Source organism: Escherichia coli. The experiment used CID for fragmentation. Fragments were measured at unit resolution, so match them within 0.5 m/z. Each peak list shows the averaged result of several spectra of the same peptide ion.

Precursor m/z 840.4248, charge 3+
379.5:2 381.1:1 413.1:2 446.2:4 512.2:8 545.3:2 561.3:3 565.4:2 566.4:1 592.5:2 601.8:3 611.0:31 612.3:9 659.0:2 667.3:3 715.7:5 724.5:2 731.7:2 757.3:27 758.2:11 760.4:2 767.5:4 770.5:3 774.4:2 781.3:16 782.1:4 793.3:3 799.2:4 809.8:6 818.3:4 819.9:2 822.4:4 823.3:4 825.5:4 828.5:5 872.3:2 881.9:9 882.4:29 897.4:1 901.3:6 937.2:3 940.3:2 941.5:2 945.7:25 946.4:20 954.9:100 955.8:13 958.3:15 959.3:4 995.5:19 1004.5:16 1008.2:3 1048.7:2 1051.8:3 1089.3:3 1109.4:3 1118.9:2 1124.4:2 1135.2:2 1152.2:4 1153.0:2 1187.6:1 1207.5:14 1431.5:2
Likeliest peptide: ALVDIVPQGNYFLMGGSPVDNNAK 90%
Elemental formula: C112H175N29O35S
Taxon: Escherichia coli
Stretches of unproven order: A1-V3, D4-I5, P7-F12, G16-S17, P18-D20, N21-K24
Annotation: 446.2 y4, 512.2 b5, 545.3 y11++, 601.8 y12++, 715.7 b13++, 757.3 y7, 758.2 y7 13C, 781.3 b14++, 809.8 b15++, 818.3 b8-H2O, 882.4 b17++, 901.3 y9, 946.4 y18-NH3++ or y18-H2O++, 954.9 y18++, 958.3 y10, 959.3 y10 13C, 995.5 y19-H2O++, 1004.5 y19++, 1089.3 y11, 1109.4 y21-H2O++, 1118.9 y21++